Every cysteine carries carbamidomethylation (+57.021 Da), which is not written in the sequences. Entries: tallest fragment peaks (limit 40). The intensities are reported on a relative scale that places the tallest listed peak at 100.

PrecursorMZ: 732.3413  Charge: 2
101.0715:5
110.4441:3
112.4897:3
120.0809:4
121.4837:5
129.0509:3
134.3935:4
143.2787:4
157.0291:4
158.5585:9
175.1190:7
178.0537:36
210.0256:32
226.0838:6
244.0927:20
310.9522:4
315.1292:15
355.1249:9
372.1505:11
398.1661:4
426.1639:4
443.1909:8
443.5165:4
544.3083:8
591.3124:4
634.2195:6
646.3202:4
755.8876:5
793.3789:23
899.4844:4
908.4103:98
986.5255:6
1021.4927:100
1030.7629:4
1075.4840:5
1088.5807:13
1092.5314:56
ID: GANEAIDFNDELR 0.99
Formula: C61H94N18O24; Calculated mass: 1462.6688 Da; Error: -0.5 ppm; Matched intensity: 69%; Backbone bonds with an ion: 6 of 12; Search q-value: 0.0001; Neutral mass: 1462.668 Da
Peak identities:
175.1190	y1
646.3202	y5
793.3789	y6
908.4103	y7
1021.4927	y8
1092.5314	y9
372.1505	b4
443.1909	b5
226.0838	b3-NH3
355.1249	b4-NH3
426.1639	b5-NH3
101.0715	a2
244.0927	internal NE
315.1292	internal ANE
120.0809	imm. F

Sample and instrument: The sample was prepared from Escherichia coli. Minicells purified and lysed; anti-GFP pull-down of MS2-GFP-bound mRNA-protein complexes; on-bead trypsin digestion, C18 stage tips; nano-UPLC (Easy-nLC1000) 240-min gradient on Q Exactive Plus, HCD; MaxQuant/Perseus analysis. The sample: strain: chi1488 (minicell-producing); material: minicells (cell poles); extract: anti-GFP pull-down of MS2-GFP-bound RNA, on-bead tryptic digest. The protease here was trypsin. The measurements were made on Q Exactive Plus. Processing: isotope clusters collapsed and converted to charge 1; other peaks left as measured.